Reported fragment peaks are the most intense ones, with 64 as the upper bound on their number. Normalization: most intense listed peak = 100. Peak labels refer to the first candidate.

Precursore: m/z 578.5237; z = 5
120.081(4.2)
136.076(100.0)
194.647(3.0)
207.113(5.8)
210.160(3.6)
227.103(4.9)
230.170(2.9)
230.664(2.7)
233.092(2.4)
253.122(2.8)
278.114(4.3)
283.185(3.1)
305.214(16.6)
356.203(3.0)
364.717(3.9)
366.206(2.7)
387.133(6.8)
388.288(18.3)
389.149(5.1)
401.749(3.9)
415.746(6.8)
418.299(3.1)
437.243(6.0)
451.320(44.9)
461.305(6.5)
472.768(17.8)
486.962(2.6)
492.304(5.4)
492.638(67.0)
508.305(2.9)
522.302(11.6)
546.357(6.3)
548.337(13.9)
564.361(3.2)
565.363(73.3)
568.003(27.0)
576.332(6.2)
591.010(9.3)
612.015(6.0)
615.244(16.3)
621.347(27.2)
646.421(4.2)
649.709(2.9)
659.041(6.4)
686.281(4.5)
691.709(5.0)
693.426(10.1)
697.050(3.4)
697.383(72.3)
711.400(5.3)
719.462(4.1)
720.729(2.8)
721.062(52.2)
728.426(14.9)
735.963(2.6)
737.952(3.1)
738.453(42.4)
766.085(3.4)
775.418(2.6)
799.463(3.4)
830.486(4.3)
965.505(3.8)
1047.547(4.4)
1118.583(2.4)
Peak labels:
ion	m/z
y1 +K[TMTpro]	451.320
y2 +N	565.363
y2++	283.185
y3 +Y	728.426
y3++	364.717
y4 +A	799.463
b1 +[TMTpro]-L	418.299
b2 +Q	546.357
b3 +F	693.426
b4 +H	830.486
b4++	415.746
b5++ +N	472.768
b6++ +V	522.302
b7++ +K[TMTpro]	738.453
b7+++	492.638
b9+++ +PE	568.003
b10+++ +C[Carbamidomethyl]	621.347
b11+++ +L	659.041
b12+++ +D	697.383
b13+++ +A	721.062
b14+++ +Y	775.418
y2-NH3	548.337
y3-NH3	711.400
y3-NH3++	356.203
PE internal	227.103
YN internal	278.114
PEC[Carbamidomethyl] internal	387.133
C[Carbamidomethyl]LD internal	389.149
PEC[Carbamidomethyl]LD internal	615.244
NVK[TMTpro] internal	646.421
PEC[Carbamidomethyl]LDA internal	686.281
Imm-F	120.081
Imm-Y	136.076
intact tag	305.214
Proposed sequence: [TMTpro]-LQFHNVK[TMTpro]PEC[Carbamidomethyl]LDAYNK[TMTpro]
Estimated probability: 99%
Chemical formula: C112[13C]21H209N27[15N]6O35S
Precursor error: -0.5 ppm
Intensity explained: 84%
Backbone bonds with an ion: 14 of 15
Precursor neutral mass: 2887.582 Da

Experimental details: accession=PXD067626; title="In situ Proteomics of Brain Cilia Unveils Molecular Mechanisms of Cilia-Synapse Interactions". The origin of the sample is Mus musculus. Recorded for this sample: extract: streptavidin-enriched biotinylated proteins; fraction: fraction 9. Enzymatic digestion was performed using trypsin. Which fragmentation method? HCD.